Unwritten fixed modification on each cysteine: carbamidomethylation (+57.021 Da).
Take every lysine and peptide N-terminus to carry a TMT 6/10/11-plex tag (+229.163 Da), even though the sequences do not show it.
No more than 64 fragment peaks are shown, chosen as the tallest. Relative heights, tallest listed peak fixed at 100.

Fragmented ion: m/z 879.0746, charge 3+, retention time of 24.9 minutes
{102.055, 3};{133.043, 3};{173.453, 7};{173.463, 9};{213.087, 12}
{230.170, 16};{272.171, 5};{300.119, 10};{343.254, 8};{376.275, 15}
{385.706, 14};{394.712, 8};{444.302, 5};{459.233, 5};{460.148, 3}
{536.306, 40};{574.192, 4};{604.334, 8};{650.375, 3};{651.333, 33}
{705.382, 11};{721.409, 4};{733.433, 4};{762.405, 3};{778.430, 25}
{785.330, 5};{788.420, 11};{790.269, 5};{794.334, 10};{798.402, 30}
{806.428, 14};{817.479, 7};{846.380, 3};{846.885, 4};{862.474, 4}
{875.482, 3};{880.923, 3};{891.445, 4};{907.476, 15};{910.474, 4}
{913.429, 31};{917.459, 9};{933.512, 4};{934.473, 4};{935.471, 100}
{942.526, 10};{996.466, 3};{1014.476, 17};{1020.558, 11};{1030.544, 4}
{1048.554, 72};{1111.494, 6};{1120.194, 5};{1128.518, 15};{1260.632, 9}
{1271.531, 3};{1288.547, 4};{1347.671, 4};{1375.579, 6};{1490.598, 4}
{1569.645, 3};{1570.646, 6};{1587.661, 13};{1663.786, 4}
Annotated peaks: y1 at 376.275, y2 at 536.306, y3 at 651.333, y4 at 798.402, y5 at 913.429, y6 at 1014.476, y7 at 1128.518, y8 at 1288.547, y9 at 1375.579, y10 at 1490.598, y11 at 1587.661, y11 2+ at 794.334, b1 at 343.254, b2 at 444.302, b3 at 604.334, b4 at 705.382, b5 at 806.428, b6 at 935.471, b7 at 1048.554, b9 at 1260.632, b10 at 1347.671, y6-H2O at 996.466, y7-NH3 at 1111.494, y8-NH3 at 1271.531, y11-H2O at 1569.645, y11-NH3 at 1570.646, y11-H2O 2+ at 785.330, b5-H2O at 788.420, b6-H2O at 917.459, b7-H2O at 1030.544, a5 at 778.430, a6 at 907.476, a7 at 1020.558, internal PD at 213.087, internal PDS at 300.119, internal PDSC at 460.148, internal PDSCN at 574.192, E immonium at 102.055, C(cam) immonium at 133.043, tag ion at 230.170
Likeliest peptide: LTCTTELPDSCNTDFDCK, probability 99%
Calculated monoisotopic mass: 2634.2017 Da | Bonds covered: 17 of 17 | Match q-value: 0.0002 | Species: Homo sapiens | Neutral mass: 2634.202 Da

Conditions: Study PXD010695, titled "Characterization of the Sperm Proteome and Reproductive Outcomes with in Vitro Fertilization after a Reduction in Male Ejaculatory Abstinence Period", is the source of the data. Species of origin: Homo sapiens. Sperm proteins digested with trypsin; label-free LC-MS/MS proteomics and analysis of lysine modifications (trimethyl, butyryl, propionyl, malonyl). Experimental condition: material: sperm from semen; clinical group: normal. For digestion, trypsin was used. Mass spectrometer Orbitrap Fusion, fragmentation HCD.